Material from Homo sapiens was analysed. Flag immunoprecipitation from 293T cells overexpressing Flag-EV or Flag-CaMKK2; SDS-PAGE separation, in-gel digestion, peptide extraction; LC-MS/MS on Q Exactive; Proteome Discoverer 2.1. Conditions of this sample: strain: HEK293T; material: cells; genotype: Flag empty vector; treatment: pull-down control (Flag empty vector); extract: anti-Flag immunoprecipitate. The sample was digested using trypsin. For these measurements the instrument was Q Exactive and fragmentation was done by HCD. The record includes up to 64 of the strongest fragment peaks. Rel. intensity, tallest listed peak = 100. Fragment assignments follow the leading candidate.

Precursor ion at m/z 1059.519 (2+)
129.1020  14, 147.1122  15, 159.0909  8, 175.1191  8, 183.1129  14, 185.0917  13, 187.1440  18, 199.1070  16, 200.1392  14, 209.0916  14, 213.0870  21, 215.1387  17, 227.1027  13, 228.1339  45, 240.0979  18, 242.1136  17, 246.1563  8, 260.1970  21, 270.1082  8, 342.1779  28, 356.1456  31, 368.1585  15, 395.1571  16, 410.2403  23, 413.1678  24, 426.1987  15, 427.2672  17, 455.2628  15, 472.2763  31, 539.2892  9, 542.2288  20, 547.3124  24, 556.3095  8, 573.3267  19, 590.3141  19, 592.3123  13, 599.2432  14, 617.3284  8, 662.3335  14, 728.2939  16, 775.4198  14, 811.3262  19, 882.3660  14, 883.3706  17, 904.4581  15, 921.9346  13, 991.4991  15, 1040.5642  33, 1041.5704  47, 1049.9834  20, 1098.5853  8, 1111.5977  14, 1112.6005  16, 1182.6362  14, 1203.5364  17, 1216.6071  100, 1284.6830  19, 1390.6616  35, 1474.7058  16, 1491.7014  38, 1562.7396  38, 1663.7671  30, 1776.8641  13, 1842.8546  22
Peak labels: [(147.11, "y1"), (547.31, "y5"), (662.33, "y6"), (775.42, "y7"), (904.46, "y8"), (991.50, "y9"), (1216.61, "y11"), (1390.66, "y12"), (1491.70, "y13"), (1562.74, "y14"), (1663.77, "y15"), (1776.86, "y16"), (228.13, "b3"), (342.18, "b4"), (455.26, "b5"), (556.31, "b6"), (129.10, "y1-H2O"), (539.29, "b6-NH3"), (200.14, "a3"), (427.27, "a5")]
Putative IDs:
- GGINLTATC(+71.04)PQSELDAETVK (confidence 90%)
PTMs: propionamide on C9 | Formula: C88H148N24O34S | Calculated mass: 2117.0310 Da | Share of listed intensity explained: 40% | Bond coverage: 13 of 19 | Species: Homo sapiens | Measured neutral mass: 2117.023 Da